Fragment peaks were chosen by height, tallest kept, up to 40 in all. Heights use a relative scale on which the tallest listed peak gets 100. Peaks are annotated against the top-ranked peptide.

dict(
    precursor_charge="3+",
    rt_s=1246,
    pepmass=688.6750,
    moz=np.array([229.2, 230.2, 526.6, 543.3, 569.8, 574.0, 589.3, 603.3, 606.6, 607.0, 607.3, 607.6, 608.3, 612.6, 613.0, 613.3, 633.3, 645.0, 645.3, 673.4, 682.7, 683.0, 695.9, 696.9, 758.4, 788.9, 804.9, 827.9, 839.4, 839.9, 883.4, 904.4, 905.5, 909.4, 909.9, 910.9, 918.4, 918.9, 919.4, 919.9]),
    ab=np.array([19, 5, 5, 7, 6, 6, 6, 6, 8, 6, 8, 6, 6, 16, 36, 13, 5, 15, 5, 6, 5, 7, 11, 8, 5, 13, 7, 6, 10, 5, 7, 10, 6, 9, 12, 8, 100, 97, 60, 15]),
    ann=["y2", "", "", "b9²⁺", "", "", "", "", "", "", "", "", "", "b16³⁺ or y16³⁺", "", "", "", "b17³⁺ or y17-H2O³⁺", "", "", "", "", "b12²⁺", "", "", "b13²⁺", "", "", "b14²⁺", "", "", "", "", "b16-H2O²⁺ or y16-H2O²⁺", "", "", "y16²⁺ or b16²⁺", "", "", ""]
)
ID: (+42.01)-ADERKDEAKAPHWTSAPL
Confidence in the match: 90%
Modified residues: acetylation on the N-terminus; Calculated mass: 2063.0072 Da; Precursor error: -2.0 ppm; Matched intensity: 34%; Bonds covered: 5 of 17; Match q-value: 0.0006; Neutral mass: 2063.003 Da; Order not shown by the fragments: A1-K9, A10-H12, S15-A16, P17-L18

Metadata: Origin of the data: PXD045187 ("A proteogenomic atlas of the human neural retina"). The material is from Homo sapiens. Recorded for this sample: material: neural retina; clinical group: healthy (no visual impairment). Proteolytic enzyme: chymotrypsin. Instrument for these spectra: timsTOF Pro 2. The fragment scans are low resolution (about ±0.5 m/z).